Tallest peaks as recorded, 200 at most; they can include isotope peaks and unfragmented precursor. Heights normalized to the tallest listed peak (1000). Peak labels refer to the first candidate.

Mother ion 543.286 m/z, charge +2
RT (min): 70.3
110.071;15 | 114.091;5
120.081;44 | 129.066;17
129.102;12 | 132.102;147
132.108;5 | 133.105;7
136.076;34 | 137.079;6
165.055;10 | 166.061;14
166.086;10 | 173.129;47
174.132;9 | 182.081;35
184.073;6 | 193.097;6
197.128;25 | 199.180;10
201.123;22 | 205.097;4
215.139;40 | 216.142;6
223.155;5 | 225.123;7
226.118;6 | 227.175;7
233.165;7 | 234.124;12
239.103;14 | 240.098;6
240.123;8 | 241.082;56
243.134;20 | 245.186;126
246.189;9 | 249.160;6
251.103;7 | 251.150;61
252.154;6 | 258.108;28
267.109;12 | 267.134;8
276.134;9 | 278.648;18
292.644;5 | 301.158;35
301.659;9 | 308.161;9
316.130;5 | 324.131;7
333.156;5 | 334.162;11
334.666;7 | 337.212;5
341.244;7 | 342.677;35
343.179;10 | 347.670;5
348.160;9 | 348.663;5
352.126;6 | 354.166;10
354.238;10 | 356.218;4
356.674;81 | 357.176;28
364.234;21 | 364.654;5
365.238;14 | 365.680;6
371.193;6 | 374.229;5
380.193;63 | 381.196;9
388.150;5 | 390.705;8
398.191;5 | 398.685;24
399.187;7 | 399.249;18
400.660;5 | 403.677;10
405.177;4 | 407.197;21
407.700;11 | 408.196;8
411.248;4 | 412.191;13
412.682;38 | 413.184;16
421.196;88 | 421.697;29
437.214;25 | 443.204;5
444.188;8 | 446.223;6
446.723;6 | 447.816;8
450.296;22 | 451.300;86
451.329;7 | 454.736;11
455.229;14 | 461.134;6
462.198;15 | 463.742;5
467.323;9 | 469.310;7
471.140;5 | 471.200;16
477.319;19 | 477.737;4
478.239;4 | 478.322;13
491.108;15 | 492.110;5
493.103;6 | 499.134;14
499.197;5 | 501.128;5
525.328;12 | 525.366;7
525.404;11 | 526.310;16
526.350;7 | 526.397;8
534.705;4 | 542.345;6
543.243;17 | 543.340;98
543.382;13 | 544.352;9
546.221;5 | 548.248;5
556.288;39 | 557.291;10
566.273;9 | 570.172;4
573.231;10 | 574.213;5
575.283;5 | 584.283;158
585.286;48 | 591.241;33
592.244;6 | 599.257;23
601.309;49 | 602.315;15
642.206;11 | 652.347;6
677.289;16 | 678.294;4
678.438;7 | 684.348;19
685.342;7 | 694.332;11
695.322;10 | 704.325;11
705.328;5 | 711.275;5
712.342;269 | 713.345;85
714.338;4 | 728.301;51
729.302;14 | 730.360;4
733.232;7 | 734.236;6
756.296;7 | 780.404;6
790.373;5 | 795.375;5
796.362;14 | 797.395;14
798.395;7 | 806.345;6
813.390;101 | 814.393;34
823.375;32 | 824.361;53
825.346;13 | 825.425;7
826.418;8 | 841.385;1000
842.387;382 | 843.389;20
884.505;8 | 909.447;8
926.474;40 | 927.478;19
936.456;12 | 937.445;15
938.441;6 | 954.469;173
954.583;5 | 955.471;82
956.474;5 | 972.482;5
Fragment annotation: 132.102 y1, 245.186 y2, 374.229 y3, 972.482 y8, 251.150 b2, 380.193 b3, 437.214 b4, 584.283 b5, 292.644 b5++, 712.342 b6, 356.674 b6++, 841.385 b7, 421.196 b7++, 954.469 b8, 477.737 b8++, 114.091 y1-H2O, 227.175 y2-H2O, 356.218 y3-H2O, 566.273 b5-H2O, 694.332 b6-H2O, 347.670 b6-H2O++, 348.160 b6-NH3++, 823.375 b7-H2O, 824.361 b7-NH3, 412.191 b7-H2O++, 412.682 b7-NH3++, 936.456 b8-H2O, 937.445 b8-NH3, 223.155 a2, 556.288 a5, 684.348 a6, 813.390 a7, 926.474 a8, 205.097 GF internal, 215.139 EL-CO internal, 225.123 EL-H2O internal, 240.098 QE-H2O internal, 243.134 EL internal, 258.108 QE internal, 267.109 HE internal, 276.134 FQ internal, 324.131 HEG internal, 333.156 GFQ internal, 371.193 QEL internal, 405.177 FQE internal, 462.198 EGFQ internal, 471.200 HEGF internal, 110.071 immonium H, 120.081 immonium F, 133.105 y1 M+1, 216.142 EL-CO internal M+1, 246.189 y2 M+1, 252.154 b2 M+1, 348.663 b6-NH3++ M+1, 357.176 b6++ M+1, 381.196 b3 M+1, 413.184 b7-NH3++ M+1, 421.697 b7++ M+1, 478.239 b8++ M+1, 557.291 a5 M+1, 585.286 b5 M+1, 713.345 b6 M+1, 814.393 a7 M+1, 842.387 b7 M+1, 843.389 b7 M+2, 927.478 a8 M+1, 938.441 b8-NH3 M+1, 955.471 b8 M+1, 956.474 b8 M+2
Peptide: IHEGFQELL (99%)
Mods: none; Calculated monoisotopic mass: 1084.5553 Da; Matched intensity: 69%; Backbone bonds with an ion: 8 of 8; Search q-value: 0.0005; Protein: Alpha-1-antitrypsin (SERPINA1, P01009); Location: 116-124; Protein's organism: Homo sapiens; Order taken from the database: none

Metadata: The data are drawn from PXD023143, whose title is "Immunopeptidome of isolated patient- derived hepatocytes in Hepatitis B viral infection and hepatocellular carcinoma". Source species: Homo sapiens. The sample: extract: HLA-I bound peptides (immunoprecipitation). The analysis was done without digesting the sample with a protease. Run on Orbitrap Fusion Lumos, fragmented with HCD.